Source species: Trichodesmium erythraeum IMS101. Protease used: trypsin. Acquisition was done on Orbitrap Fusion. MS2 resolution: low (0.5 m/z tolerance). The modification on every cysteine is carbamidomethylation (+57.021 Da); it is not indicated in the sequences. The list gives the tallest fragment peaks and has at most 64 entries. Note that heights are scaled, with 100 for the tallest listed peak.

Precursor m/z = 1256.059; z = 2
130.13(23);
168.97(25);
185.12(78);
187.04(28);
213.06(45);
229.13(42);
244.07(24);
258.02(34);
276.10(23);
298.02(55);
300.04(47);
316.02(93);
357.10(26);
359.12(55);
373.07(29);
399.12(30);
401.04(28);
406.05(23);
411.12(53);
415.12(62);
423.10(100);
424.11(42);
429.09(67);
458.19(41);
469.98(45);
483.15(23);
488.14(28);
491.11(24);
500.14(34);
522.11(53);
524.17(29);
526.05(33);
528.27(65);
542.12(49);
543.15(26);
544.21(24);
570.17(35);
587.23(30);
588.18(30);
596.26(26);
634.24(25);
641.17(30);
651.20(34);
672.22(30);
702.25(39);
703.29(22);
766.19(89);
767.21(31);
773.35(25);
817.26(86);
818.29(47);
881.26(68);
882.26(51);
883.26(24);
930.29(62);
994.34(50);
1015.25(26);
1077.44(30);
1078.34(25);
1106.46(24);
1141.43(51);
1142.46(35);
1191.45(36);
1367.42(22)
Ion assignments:
m/z 276.10: y2
m/z 423.10: y3
m/z 522.11: y4
m/z 651.20: y5
m/z 766.19: y6
m/z 881.26: y7
m/z 994.34: y8
m/z 1141.43: y9
m/z 213.06: b2
m/z 399.12: b4
m/z 528.27: b5
m/z 641.17: b6
m/z 406.05: y3-NH3
m/z 634.24: y5-NH3
m/z 185.12: a2
m/z 500.14: a5
m/z 767.21: y6+i
m/z 1142.46: y9+i
Top candidate: LVEGEIDQEDQNFLDDEVM(+15.99)EK (99%)
Monoisotopic mass: 2510.1006 Da
Explained intensity: 33%
Bond coverage: 12 of 20
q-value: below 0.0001
Protein's organism: Trichodesmium erythraeum
Order not fixed by the main ion series: L1-V2, E3-G4, D7-N12, E20-K21